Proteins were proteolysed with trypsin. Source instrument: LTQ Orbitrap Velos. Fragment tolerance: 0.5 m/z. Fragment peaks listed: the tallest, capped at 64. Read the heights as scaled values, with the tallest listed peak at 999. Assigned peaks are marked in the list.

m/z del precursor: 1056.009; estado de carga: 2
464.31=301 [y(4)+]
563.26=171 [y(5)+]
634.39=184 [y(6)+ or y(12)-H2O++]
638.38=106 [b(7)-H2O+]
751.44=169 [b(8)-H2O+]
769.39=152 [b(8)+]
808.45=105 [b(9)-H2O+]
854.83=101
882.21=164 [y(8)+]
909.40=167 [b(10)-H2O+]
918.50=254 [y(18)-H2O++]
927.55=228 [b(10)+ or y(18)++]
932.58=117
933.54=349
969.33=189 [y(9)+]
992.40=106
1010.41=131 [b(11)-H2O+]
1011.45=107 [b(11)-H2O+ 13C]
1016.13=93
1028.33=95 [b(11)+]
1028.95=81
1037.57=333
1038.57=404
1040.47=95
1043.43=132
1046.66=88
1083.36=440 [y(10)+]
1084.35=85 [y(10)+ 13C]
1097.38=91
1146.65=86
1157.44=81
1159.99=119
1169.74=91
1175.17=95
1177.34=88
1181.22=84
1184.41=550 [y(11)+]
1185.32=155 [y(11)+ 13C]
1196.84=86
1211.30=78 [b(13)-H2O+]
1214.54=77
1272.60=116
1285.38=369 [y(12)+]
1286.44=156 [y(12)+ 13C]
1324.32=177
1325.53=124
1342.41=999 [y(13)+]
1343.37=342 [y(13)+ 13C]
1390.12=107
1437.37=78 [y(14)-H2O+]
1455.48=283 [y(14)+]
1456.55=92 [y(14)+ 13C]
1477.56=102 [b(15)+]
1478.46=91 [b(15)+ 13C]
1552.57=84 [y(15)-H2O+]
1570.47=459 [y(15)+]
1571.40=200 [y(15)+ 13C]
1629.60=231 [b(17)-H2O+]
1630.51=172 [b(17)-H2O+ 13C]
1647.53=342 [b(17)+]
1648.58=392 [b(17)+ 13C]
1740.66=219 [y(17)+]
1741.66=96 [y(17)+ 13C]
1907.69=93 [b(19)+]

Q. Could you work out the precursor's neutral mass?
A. 2110.003 Da; that is (m/z − 1.00728) times 2.

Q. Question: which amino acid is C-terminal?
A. K = lysine.

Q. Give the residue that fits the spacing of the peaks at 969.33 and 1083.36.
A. Taking the difference yields 114.03, in agreement with asparagine (N), residue mass 114.04.

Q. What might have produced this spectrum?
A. GTVIGIDLGTTNSC[Methylthio]VAVMEGK
Match probability: 0.99
Could also be: none

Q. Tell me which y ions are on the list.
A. y4, y5, y8, y9, y10, y11, y12, y13, y14, y15 and y17.

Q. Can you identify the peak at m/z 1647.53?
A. That's b(17)+ at m/z 1647.53, in other words the first 17 residues (GTVIGIDLGTTNSCVAV), charge 1+.

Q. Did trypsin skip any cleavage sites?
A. Missed cleavages: none.